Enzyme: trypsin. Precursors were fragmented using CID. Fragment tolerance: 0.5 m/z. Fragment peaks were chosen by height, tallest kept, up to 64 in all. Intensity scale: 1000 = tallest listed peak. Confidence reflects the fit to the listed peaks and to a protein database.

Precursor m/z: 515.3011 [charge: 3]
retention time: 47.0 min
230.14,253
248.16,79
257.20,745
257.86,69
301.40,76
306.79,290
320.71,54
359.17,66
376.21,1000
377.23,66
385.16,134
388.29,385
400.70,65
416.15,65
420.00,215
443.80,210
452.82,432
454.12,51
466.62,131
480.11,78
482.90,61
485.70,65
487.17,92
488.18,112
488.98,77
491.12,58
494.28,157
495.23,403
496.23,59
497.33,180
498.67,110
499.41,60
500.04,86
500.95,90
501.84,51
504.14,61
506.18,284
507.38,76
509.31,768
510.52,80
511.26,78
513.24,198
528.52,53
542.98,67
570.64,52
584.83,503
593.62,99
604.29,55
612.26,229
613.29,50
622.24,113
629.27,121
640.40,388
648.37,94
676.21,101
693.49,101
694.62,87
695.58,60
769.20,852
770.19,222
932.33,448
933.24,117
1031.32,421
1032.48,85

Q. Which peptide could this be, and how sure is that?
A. (tmt)-APLEEYVHK(tmt)
Chance of being right: 0.99
Lower-ranked matches: none found

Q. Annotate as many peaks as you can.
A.
y(1): 376.21
y(2): 513.24
y(2) 2+: 257.20
y(3): 612.26
y(3) 2+: 306.79
y(4) 2+: 388.29
y(5) 2+: 452.82
b(3): 511.26
b(4): 640.40
b(4) 2+: 320.71
b(5): 769.20
b(5) 2+: 385.16
b(6): 932.33
b(6) 2+: 466.62
b(7): 1031.32
b(8) 2+: 584.83
y(1)-NH3: 359.17
y(2)-H2O: 495.23
y(5)-H2O 2+: 443.80
y(8) 2+ or b(4)-H2O: 622.24
precursor-H2O 3+: 509.31
y(1) isotope: 377.23
y(3) isotope: 613.29
b(5) isotope: 770.19
b(6) isotope: 933.24
b(7) isotope: 1032.48

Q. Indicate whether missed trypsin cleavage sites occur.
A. Count: 0.

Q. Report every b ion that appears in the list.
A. b3, b4, b5, b6, b7 and b8.